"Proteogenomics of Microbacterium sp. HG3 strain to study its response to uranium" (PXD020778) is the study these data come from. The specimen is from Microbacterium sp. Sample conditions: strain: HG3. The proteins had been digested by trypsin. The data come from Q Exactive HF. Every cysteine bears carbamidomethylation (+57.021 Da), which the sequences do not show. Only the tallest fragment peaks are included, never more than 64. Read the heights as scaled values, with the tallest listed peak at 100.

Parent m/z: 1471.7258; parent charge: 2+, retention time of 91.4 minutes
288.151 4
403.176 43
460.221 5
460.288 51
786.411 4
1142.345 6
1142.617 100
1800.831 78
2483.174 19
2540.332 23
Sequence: RMDSLLTSTYSSETLDGVLSPNDTLAR - very weak; alternatively RMDSILTSTYSSETLDGVLSPNDTLAR - very weak
Mass alone cannot separate the I and L versions.
Precursor neutral mass: 2941.437 Da
Peak assignments, taking the likeliest candidate: y(4) (460.288), y(7) (786.411), y(11) (1142.617), b(2) (288.151), b(3) (403.176), b(16) (1800.831), b(23) (2483.174)